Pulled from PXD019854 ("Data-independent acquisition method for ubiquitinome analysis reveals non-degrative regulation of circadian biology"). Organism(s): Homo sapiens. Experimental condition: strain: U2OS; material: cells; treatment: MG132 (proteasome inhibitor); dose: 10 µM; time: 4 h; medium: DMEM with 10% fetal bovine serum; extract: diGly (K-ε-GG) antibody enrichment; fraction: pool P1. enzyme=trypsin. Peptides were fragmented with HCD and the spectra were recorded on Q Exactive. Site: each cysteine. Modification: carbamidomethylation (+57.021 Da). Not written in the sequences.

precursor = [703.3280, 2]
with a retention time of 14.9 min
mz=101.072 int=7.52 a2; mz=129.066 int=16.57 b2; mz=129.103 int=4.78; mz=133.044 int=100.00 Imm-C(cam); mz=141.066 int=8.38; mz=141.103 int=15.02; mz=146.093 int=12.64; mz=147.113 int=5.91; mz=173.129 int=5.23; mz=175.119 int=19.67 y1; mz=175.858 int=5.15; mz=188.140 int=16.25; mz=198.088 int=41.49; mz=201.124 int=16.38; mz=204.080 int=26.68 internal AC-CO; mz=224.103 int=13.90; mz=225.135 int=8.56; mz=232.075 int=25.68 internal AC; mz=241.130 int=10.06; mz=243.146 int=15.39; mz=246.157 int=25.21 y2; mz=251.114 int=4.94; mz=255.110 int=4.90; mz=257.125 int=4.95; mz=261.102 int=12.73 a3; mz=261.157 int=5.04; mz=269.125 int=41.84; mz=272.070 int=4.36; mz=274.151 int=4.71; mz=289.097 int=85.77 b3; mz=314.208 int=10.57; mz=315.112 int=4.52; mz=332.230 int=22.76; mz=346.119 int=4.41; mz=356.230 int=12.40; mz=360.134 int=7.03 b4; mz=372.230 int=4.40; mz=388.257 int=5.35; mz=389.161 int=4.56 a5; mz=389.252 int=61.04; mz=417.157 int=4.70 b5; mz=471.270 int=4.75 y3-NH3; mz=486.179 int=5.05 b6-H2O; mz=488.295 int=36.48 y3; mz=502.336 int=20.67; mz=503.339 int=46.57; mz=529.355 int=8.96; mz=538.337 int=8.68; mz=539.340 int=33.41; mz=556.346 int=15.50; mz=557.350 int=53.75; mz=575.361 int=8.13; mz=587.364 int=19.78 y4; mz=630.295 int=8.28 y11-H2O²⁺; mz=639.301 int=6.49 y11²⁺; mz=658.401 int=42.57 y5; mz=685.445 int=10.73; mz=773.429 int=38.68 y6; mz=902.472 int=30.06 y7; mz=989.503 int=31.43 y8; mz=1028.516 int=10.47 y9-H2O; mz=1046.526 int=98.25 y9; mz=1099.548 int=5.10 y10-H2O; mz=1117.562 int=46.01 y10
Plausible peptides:
1. GACAGSEDAVK[+114.0429]AR: 99%
Monoisotopic mass: 1404.6416 Da; Precursor mass error: -0.1 ppm; Share of listed intensity explained: 55%; Cleavages seen: 11 of 12; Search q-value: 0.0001; Protein: Spectrin alpha chain, non-erythrocytic 1 (SPTAN1, Q13813); Measured neutral mass: 1404.641 Da; Stretches of unproven order: G1-A2